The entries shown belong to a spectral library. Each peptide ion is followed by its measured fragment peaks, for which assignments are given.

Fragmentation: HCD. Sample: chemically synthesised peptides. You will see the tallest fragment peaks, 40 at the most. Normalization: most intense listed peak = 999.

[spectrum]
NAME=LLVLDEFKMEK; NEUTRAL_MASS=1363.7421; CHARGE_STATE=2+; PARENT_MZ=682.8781
m/z|rel_int|assignment
120.08|56|immonium F
129.10|290|y(1)-H2O
130.09|50|y(1)-NH3
147.11|89|y(1)
175.12|35|
185.16|266|LV-CO internal
199.18|938|a(2)
213.16|121|LV internal
227.18|999|b(2)
229.12|84|LD internal
245.08|112|DE internal
258.14|52|y(2)-H2O
276.17|180|FK internal
326.24|138|b(3)
328.19|63|VLD internal
358.16|160|LDE internal
389.19|46|y(3)-H2O
392.14|104|DEF internal
407.20|178|y(3)
457.23|58|VLDE internal
477.23|40|
505.23|81|LDEF internal
520.26|77|y(8)++
535.29|185|y(4)
536.26|55|
604.30|38|
633.28|35|
651.28|70|
654.47|80|
746.35|46|
764.36|98|
780.32|50|
793.39|39|y(6)-H2O
811.40|141|y(6)
863.43|75|
893.41|67|
926.43|301|y(7)
992.47|41|
1039.51|287|y(8)
1138.58|168|y(9)
Confidence: 0.99

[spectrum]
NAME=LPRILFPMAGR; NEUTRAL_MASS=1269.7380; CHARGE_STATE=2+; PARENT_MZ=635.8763
m/z|rel_int|assignment
112.09|146|immonium R-NH3
120.08|562|immonium F
129.10|483|
136.08|632|
147.11|117|
158.09|189|y(1)-NH3
171.08|302|
175.12|508|y(1)
183.15|137|a(2)
205.10|134|
215.11|115|y(2)-NH3
215.14|357|
223.11|437|
237.13|245|
243.13|999|
263.11|305|
280.13|121|
350.22|374|b(3)-NH3
367.24|205|b(3)
463.30|136|b(4)-NH3
514.24|127|y(5)-NH3
522.30|140|y(9)-NH3++
530.81|206|y(9)++
531.27|439|y(5)
570.82|290|y(10)-NH3++
579.33|348|y(10)++
593.41|146|b(5)
626.87|164|parent-H2O++
627.37|332|parent-NH3++
678.34|360|y(6)
740.48|518|b(6)
791.42|492|y(7)
836.50|127|
837.50|299|
904.51|549|y(8)
940.58|126|
968.59|150|
1011.62|126|
1043.58|157|y(9)-NH3
1114.65|122|
Confidence: 0.99

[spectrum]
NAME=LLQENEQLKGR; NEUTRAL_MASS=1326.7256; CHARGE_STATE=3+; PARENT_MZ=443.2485
m/z|rel_int|assignment
129.10|60|
131.12|56|
175.12|59|y(1)
180.08|42|
199.18|641|a(2)
212.10|37|
213.09|39|
227.18|115|b(2)
230.11|57|QE-CO internal
232.14|328|y(2)
240.10|74|QE-H2O internal
241.08|69|
242.15|90|LQ internal
244.09|62|EN internal
258.11|66|QE internal
355.12|122|
356.71|60|y(6)-H2O++
360.24|250|y(3)
361.86|80|
372.15|46|QEN internal
414.22|40|y(7)-NH3++
422.74|138|y(7)++
473.32|230|y(4)
478.25|154|y(8)-H2O++
483.18|47|
484.17|87|
487.26|177|y(8)++
533.28|48|
533.77|153|
542.28|659|y(9)-H2O++
542.78|999|y(9)-NH3++
551.29|198|y(9)++
584.35|55|y(5)-NH3
590.31|71|
601.38|187|y(5)
607.83|145|y(10)++
730.42|107|y(6)
827.44|41|y(7)-NH3
844.46|238|y(7)
973.51|157|y(8)
Confidence: 0.99